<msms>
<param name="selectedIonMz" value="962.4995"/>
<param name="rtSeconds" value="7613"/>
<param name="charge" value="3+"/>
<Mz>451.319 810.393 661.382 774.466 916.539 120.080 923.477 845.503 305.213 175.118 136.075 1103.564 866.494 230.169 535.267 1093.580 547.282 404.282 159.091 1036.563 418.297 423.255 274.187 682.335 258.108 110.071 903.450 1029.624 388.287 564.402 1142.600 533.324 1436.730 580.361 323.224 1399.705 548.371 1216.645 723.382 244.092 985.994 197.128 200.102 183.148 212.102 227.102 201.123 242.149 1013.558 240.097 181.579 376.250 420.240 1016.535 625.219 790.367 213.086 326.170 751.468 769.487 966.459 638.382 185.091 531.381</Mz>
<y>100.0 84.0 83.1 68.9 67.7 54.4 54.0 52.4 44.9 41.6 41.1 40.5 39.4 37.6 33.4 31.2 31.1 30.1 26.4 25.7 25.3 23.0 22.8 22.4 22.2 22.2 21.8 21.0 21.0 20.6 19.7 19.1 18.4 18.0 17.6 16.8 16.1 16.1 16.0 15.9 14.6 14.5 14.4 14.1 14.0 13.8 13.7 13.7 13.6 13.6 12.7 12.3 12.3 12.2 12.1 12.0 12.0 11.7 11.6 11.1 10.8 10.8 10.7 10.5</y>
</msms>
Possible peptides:
* (+304.21)-N(+0.98)DFQLIGIQDGYLSLLQDSGEVR (prob. 0.99)
Mods: a TMTpro tag on the N-terminus and deamidation on N1; Backbone bonds with an ion: 16 of 22; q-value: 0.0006; Protein: Eukaryotic translation initiation factor 5A-1 (Eif5a, P63242); Position in protein: 87-109
Annotated peaks:
mz,ion
120.080,immonium F
136.075,immonium Y
175.118,y1
274.187,y2
305.213,whole tag
420.240,b1
535.267,b2
547.282,y5
682.335,b3
790.367,y7
810.393,b4
903.450,y8
923.477,b5
1016.535,y9
1036.563,b6
1093.580,b7
1103.564,y10
1216.645,y11
1436.730,y13

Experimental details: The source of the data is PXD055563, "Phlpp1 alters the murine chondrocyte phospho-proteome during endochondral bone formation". Biological source: Mus musculus. Conditions of this sample: material: chondrocytes; extract: total protein (unenriched); fraction: 01. Proteins were digested with trypsin. Mass spectrometer: Orbitrap Fusion Lumos.